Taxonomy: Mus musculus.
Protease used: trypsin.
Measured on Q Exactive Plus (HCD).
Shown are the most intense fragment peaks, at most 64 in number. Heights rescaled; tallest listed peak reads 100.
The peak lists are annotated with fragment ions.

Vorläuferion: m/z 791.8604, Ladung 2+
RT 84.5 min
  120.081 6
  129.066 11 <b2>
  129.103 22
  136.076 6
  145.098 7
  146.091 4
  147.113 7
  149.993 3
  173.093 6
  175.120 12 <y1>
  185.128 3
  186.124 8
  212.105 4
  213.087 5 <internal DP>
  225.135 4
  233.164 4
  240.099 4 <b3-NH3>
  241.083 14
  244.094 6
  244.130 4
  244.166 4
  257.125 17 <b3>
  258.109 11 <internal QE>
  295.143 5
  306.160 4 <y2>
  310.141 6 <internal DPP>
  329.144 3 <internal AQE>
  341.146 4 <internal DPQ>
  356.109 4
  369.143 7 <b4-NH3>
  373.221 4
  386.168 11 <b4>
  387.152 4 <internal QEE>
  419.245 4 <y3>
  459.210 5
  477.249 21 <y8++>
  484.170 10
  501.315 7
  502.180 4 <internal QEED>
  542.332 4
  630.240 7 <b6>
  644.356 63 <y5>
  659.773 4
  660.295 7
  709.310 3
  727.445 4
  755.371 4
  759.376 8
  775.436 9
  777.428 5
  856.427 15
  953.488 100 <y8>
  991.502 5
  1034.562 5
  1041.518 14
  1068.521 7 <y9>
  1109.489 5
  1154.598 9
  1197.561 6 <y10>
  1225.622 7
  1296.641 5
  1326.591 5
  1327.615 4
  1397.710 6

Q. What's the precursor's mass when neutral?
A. By the relation M = (m/z − 1.00728) × 2, M is 1581.706 Da.

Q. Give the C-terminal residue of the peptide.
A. That is arginine (R).

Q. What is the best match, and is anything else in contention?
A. GAQEEDPPDPQLMR (prob. 90%)